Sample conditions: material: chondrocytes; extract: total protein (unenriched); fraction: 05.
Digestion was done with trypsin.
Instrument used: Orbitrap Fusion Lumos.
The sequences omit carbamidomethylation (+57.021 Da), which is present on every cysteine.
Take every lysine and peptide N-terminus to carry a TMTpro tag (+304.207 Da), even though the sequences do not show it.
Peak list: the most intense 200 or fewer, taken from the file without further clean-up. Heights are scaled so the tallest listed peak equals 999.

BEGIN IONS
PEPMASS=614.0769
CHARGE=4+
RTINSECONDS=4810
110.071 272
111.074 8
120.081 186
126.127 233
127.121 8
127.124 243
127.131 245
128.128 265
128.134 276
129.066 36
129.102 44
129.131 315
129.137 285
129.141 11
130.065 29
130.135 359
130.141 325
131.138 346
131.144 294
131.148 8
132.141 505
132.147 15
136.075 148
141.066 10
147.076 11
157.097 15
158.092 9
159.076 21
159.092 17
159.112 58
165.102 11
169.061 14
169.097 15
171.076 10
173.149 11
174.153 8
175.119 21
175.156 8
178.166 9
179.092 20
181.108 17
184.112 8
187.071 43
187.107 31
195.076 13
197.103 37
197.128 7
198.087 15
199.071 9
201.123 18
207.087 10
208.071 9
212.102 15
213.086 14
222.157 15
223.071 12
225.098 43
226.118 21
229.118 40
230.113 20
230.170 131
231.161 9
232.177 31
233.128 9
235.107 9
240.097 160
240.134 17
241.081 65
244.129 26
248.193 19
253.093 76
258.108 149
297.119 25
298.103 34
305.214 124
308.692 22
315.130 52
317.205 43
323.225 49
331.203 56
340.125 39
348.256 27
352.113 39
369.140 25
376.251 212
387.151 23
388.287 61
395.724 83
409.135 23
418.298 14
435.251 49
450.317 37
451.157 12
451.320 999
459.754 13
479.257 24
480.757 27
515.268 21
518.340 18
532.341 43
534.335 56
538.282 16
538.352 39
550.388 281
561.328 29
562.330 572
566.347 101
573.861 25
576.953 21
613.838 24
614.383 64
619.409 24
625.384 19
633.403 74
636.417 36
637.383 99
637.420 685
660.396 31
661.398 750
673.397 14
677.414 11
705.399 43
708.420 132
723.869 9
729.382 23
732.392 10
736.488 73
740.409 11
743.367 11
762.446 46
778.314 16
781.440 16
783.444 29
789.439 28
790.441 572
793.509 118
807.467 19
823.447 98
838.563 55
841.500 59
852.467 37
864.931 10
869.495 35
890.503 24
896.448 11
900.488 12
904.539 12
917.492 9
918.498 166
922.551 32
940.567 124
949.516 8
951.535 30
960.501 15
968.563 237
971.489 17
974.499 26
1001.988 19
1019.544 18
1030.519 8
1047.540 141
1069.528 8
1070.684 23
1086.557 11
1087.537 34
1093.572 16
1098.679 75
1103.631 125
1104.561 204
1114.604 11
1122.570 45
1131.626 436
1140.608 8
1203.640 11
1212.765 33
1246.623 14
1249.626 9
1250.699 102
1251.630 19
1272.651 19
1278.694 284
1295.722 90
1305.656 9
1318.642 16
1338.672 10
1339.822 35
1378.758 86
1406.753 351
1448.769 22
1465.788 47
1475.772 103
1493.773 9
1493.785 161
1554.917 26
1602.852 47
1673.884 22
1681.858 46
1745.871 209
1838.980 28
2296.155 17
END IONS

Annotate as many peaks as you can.
  451.320 y(1) +K
  566.347 y(2) +D
  637.383 y(3) +A
  708.420 y(4) +A
  823.447 y(5) +D
  960.501 y(6) +H
  480.757 y(6)^2
  1047.540 y(7) +S
  743.367 y(10)^2 +YFQ
  231.161 b(1)^2 +R
  518.340 b(2) +G
  869.495 b(5) +FGF
  435.251 b(5)^2
  968.563 b(6) +V
  1131.626 b(7) +Y
  1278.694 b(8) +F
  1406.753 b(9) +Q
  1493.785 b(10) +S
  1745.871 b(12) +HD
  1001.988 b(15)^2 +AAD
  1030.519 y(7)-NH3
  515.268 y(7)-H2O^2
  705.399 b(4)-NH3
  852.467 b(5)-NH3
  951.535 b(6)-NH3
  1114.604 b(7)-NH3
  1475.772 b(10)-H2O
  864.931 b(12)-NH3^2
  841.500 a(5)
  940.567 a(6)
  1103.631 a(7)
  1250.699 a(8)
  1378.758 a(9)
  1465.788 a(10)
  159.076 int DA-CO
  187.071 int DA
  197.103 int SH-CO
  207.087 int SH-H2O
  225.098 int SH
  253.093 int HD
  258.108 int DAA
  340.125 int SHD
  110.071 imm H
  120.081 imm F
  136.075 imm Y
  305.214 intact tag
  126.127 reporter
  127.121 reporter
  127.124 reporter
  127.131 reporter
  128.128 reporter
  128.134 reporter
  129.131 reporter
  129.137 reporter
  129.141 reporter
  130.135 reporter
  130.141 reporter
  131.138 reporter
  131.144 reporter
  131.148 reporter
  132.141 reporter
  132.147 reporter
  111.074 imm H isotope

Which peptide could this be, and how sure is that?
RGFGFVYFQSHDAADK
Match probability: 99%
Could also be: -
Another precursor seems to contribute: AWVEQEGVSVK, 3+, precursor 614.02. Ions: y(2) 550.388, b(2) 562.330, y(3) 637.420, b(3) 661.398, y(4) 736.488, b(4) 790.441, y(5) 793.509, b(5) 918.498, y(6) 922.551, b(7) 1104.561, b(8) 1203.640